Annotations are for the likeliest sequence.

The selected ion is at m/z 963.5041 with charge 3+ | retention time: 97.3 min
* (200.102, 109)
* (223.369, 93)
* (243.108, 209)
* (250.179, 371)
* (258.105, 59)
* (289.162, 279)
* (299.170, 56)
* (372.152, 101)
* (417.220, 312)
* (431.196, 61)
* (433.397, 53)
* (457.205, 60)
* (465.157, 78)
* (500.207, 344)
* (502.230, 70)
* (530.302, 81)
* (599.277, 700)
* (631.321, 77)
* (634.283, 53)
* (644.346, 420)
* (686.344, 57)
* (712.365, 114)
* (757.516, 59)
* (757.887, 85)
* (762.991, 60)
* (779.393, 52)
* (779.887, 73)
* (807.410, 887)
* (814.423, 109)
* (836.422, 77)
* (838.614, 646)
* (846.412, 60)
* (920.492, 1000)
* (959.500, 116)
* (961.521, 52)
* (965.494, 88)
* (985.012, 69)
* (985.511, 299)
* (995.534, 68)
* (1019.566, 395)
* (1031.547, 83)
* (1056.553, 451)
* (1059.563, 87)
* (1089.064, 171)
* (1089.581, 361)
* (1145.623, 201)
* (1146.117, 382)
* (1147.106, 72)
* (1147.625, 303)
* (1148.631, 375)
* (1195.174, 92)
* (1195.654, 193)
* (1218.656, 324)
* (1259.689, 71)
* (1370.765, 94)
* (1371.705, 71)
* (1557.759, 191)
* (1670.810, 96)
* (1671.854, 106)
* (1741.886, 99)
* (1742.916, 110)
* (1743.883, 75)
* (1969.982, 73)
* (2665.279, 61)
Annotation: 920.492: y(7), 807.410: y(6), 599.277: b(5), 1056.553: b(9), 644.346: y(5), 1019.566: y(8), 1146.117: y(20) 2+ M+1, 1148.631: y(9) M+1, 500.207: b(4), 1218.656: y(10), 417.220: y(3), 1147.625: y(9), 289.162: y(2), 243.108: b(2), 1145.623: y(20) 2+, 1557.759: b(14), 1089.064: y(19) 2+, 712.365: b(6), 200.102: internal AQ, 372.152: b(3), 1741.886: b(16), 1195.174: y(21) 2+, 530.302: y(4), 1371.705: b(12), 502.230: internal PFADA, 985.012: b(18) 2+, 431.196: internal PFAD, 686.344: b(12) 2+, 299.170: internal AQV, 779.393: b(14) 2+
Best hit: [+43.0058]-AQEQVLSTRPFADALAQVLYNLQNR
ID confidence: 0.80
Lower-ranked matches: something unlisted (0.20)
Observed mass: 2887.490 Da

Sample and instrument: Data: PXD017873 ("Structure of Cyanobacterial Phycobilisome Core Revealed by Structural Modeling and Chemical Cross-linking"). Source species: Synechocystis sp. PCC 6803 substr. GT-S. Recorded for this sample: treatment: BS3 chemical cross-linking. The protease here was trypsin. Measurements were performed with Q Exactive HF as the instrument.